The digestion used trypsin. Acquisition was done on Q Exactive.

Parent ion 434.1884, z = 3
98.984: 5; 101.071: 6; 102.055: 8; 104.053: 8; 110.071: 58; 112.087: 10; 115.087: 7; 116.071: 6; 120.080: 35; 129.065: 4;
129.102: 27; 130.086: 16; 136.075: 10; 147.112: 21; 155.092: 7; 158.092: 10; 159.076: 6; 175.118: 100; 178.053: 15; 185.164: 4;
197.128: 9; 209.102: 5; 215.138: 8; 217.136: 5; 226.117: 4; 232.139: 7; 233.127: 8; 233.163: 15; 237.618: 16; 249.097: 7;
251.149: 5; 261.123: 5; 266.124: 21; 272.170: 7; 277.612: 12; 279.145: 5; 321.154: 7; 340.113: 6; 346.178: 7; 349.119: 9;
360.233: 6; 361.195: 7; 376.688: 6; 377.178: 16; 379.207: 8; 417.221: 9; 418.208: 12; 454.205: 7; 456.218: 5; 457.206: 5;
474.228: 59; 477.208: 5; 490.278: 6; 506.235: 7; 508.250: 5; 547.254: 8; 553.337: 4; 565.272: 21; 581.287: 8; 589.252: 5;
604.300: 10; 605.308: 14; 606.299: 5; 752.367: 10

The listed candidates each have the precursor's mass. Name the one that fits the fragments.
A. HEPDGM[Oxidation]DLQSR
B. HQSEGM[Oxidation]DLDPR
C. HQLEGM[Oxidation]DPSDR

Which one? C, HQLEGM[Oxidation]DPSDR. Totals of matched b and y ions: 1 for A, 3 for B and 9 for C.

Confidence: 0.99
Peak labels:
m/z 175.118: y1
m/z 474.228: y4
m/z 110.071: imm H
m/z 565.272: b5
m/z 266.124: b2
m/z 237.618: y4²⁺
m/z 377.178: y3
m/z 112.087: imm R-NH3
m/z 158.092: y1-NH3
m/z 379.207: b3
m/z 102.055: imm E
m/z 104.053: imm M
m/z 547.254: b5-H2O
m/z 249.097: b2-NH3
m/z 361.195: b3-H2O
m/z 101.071: imm Q
m/z 508.250: b4
m/z 456.218: y4-H2O
m/z 589.252: y5
m/z 457.206: y4-NH3